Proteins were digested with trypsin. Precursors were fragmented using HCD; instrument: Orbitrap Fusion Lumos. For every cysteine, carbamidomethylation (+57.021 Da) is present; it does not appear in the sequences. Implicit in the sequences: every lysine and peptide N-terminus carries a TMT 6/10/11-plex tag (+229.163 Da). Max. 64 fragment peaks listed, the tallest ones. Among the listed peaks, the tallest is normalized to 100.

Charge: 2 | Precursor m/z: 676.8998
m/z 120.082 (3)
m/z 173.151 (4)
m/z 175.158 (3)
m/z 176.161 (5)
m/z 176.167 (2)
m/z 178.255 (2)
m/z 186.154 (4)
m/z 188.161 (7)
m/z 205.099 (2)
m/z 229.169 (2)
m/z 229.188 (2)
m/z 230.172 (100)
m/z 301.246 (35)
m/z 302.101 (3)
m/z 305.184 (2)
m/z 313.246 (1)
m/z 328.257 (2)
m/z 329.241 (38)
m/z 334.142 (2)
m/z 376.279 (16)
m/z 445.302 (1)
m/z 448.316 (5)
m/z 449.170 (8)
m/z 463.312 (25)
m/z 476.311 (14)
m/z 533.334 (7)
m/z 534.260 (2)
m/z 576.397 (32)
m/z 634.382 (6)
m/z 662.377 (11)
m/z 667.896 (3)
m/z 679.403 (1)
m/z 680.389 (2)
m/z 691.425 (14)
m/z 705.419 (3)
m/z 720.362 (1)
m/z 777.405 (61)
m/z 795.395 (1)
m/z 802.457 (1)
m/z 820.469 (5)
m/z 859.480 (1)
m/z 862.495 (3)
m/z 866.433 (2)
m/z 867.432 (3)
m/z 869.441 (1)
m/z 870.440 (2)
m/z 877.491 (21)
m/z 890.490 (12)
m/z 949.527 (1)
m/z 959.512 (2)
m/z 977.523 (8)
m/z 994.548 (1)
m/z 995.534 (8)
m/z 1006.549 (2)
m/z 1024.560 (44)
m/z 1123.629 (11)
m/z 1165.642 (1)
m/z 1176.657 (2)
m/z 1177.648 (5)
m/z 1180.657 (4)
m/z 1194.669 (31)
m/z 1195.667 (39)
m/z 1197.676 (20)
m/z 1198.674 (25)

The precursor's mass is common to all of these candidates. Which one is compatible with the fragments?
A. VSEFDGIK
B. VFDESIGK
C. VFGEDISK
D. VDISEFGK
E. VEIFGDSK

Option C. Compare the matched b and y ions: 4 for A, 6 for B, 14 for C, 4 for D and 6 for E.

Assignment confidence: 0.99
Assignments: 120.082 (imm(F)), 205.099 (internal FG), 230.172 (intact tag), 301.246 (a1), 302.101 (internal GED), 329.241 (b1), 334.142 (internal FGE), 376.279 (y1), 445.302 (y2-H2O), 448.316 (a2), 449.170 (internal FGED), 463.312 (y2), 476.311 (b2), 533.334 (b3), 576.397 (y3), 634.382 (a4), 662.377 (b4), 667.896 (parent-H2O++), 691.425 (y4), 777.405 (b5), 802.457 (y5-H2O), 820.469 (y5), 859.480 (y6-H2O), 862.495 (a6), 877.491 (y6), 890.490 (b6), 949.527 (a7), 959.512 (b7-H2O), 977.523 (b7), 1006.549 (y7-H2O), 1024.560 (y7)